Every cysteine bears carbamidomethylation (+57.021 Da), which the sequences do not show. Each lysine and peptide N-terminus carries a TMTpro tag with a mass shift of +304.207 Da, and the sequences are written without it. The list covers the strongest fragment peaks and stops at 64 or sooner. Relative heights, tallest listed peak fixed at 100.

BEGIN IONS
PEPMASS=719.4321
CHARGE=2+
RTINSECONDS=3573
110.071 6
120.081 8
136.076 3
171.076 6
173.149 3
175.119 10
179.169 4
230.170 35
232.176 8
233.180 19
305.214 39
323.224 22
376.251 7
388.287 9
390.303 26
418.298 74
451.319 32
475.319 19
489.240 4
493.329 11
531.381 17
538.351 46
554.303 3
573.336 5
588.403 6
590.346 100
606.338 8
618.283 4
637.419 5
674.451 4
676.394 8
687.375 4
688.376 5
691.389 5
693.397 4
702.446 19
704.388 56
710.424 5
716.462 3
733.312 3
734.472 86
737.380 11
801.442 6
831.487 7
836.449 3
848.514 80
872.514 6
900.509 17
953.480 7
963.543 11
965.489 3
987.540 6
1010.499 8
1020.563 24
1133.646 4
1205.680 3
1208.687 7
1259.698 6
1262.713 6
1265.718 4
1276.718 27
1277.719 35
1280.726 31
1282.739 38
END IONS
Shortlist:
1. LGN[Deamidated]NPVSK [firm, 99%]
Modifications: deamidation on N3
Elemental formula: C51[13C]14H110N12[15N]4O19
Monoisotopic mass: 1436.8484 Da
Error: +0.8 ppm
Intensity explained: 60%
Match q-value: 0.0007
Source protein: Apolipoprotein B-100 (APOB, P04114)
Stretches of unproven order: none
Peak identities: y1 +K = 451.319, y2 +S = 538.351, y3 +V = 637.419, y4 +P = 734.472, y5 +N = 848.514, y6 +N[Deamidated] = 963.543, y7 +G = 1020.563, b1 +L = 418.298, b2 +G = 475.319, b3 +N[Deamidated] = 590.346, b4 +N = 704.388, b5 +P = 801.442, b6 +V = 900.509, b7 +S = 987.540, y4-H2O = 716.462, y5-NH3 = 831.487, a1 = 390.303, a4 = 676.394, a6 = 872.514, parent-H2O 2+ = 710.424, cleaved tag = 305.214

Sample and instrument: Taxon: Homo sapiens. Digestion enzyme: trypsin. MS/MS on Orbitrap Exploris 480, fragmentation by HCD.